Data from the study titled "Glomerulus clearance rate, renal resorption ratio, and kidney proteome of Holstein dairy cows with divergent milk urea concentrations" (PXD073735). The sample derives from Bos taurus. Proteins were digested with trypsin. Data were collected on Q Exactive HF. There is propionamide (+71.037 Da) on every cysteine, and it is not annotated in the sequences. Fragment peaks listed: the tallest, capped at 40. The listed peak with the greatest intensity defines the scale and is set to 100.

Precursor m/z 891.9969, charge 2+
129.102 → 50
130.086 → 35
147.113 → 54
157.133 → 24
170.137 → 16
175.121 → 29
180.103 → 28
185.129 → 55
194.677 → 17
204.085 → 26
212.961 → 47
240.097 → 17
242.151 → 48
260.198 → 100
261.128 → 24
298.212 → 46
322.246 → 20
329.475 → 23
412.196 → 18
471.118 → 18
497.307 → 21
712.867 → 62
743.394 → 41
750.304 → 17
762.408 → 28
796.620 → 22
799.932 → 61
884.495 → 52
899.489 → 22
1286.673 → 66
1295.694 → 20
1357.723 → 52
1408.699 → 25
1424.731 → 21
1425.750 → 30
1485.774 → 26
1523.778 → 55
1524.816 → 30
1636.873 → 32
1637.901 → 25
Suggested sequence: ALLQAGSSRPWQEVLK
Confidence: 0.99
Elemental formula: C80H131N23O23
Monoisotopic mass: 1781.9788 Da
Precursor error: +0.2 ppm
Matched intensity: 70%
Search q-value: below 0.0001
Protein match: Angiotensin-converting enzyme (ACE, P12820)
Position in protein: 571-586
Taxon: Bos taurus
Measured neutral mass: 1781.979 Da
Peak labels:
129.102: y1-18
130.086: y1-17
147.113: y1
157.133: a2
185.129: b2
242.151: internal LQ
260.198: y2
298.212: b3
412.196: internal PWQ
497.307: b5
712.867: b13^2+
743.394: y13^2+
762.408: b14^2+
799.932: y14^2+
884.495: b9
899.489: y7
1286.673: y11
1295.694: b12
1357.723: y12
1424.731: b13
1485.774: y13
1523.778: b14
1636.873: b15